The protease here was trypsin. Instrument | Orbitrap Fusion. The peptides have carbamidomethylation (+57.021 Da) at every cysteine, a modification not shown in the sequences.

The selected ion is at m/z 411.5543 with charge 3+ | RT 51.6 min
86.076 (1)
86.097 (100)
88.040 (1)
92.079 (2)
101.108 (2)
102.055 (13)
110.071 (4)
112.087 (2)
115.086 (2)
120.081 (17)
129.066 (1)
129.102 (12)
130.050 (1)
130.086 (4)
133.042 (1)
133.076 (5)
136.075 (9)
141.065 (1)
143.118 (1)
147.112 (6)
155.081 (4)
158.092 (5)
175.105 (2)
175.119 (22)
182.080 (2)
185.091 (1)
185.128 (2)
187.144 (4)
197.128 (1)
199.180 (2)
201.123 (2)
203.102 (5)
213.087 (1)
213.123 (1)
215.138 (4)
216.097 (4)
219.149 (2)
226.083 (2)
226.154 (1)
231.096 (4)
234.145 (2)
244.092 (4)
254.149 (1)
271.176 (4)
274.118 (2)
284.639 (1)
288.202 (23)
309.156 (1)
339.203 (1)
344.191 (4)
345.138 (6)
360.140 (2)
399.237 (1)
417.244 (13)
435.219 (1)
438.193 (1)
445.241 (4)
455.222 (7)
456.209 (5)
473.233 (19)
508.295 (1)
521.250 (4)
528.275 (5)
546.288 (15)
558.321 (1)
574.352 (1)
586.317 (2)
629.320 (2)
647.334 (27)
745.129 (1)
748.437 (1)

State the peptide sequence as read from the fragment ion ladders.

The precursor at m/z 411.5543, charge 3+, has a neutral mass of 1231.641 Da.

The y ions, taken from the C-terminus, build up from water plus a proton (19.018):
y1 175.119: +156.101 = R
y2 288.202: +113.083 = L/I
y3 417.244: +129.042 = E
y4 546.288: +129.044 = E
y5 647.334: +101.046 = T
How far from the last y ion to MH+? 585.31 = an unread stretch

b ions read from the N-terminal end; the starting point is a proton (1.007):
b 344.191: +343.184 = an unread stretch
b 473.233: +129.042 = E
b 586.317: +113.084 = L/I

Reading, N- to C-terminus: (343.184 Da)ELTEELR (unresolved stretches are given as masses). Mass does not tell L from I, so L stands for either.

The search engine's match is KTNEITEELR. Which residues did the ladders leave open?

- KTN: calculated 343.186, observed 343.184
Peptide mass: 1231.641 Da (calculated).

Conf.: confident
Peaks accounted for: 86.10 (imm. L/I), 101.11 (a1), 102.06 (imm. E), 112.09 (imm. R-NH3), 158.09 (y1-NH3), 175.12 (y1), 187.14 (IT-CO internal), 197.13 (IT-H2O internal), 203.10 (TE-CO internal), 213.09 (TE-H2O internal), 213.12 (b2-NH3), 215.14 (IT internal), 216.10 (TN internal), 226.08 (NE-H2O internal), 231.10 (TE internal), 244.09 (NE internal), 271.18 (y2-NH3), 288.20 (y2), 344.19 (b3), 345.14 (TNE internal), 360.14 (TEE internal), 399.24 (y3-H2O), 417.24 (y3), 445.24 (a4), 455.22 (b4-H2O), 456.21 (b4-NH3), 473.23 (b4), 528.28 (y4-H2O), 546.29 (y4), 558.32 (a5), 586.32 (b5), 629.32 (y5-H2O), 647.33 (y5)